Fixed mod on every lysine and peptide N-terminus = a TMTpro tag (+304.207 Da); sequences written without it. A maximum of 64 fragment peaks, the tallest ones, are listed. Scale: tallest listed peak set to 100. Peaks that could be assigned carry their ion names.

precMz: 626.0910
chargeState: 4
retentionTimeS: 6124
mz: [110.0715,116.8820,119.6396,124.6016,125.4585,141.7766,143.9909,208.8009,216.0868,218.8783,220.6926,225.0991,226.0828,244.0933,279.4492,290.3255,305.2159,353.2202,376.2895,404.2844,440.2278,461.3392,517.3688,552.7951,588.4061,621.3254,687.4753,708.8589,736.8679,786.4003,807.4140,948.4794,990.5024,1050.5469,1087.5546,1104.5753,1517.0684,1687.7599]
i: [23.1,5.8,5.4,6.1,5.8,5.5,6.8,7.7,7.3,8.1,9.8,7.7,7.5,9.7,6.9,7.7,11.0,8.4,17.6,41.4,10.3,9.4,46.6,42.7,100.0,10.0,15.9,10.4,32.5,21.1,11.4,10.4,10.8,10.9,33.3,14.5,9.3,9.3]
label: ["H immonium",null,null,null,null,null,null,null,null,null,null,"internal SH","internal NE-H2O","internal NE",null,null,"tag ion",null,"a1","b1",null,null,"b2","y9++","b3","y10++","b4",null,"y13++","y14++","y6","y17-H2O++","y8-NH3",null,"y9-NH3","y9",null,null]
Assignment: VIAVNEVGSSHPSLPSERYR
Reliability: 0.90
Modified residues: only the fixed ones
Molecular formula: C103[13C]7H178N30[15N]2O34
Theoretical neutral mass: 2500.3359 Da
Error: -0.4 ppm
Share of listed intensity explained: 76%
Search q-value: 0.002
Source protein: Neurofascin (Nfasc, Q810U3)
Species: Mus musculus

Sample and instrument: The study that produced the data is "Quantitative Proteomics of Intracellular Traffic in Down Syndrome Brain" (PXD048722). Sample: Mus musculus. The sample: strain: Ts65Dn x B6C3F1 offspring; material: cerebral cortex synaptic fraction; extract: Triton-insoluble synaptic fraction. Protease: trypsin. Recorded on Orbitrap Fusion.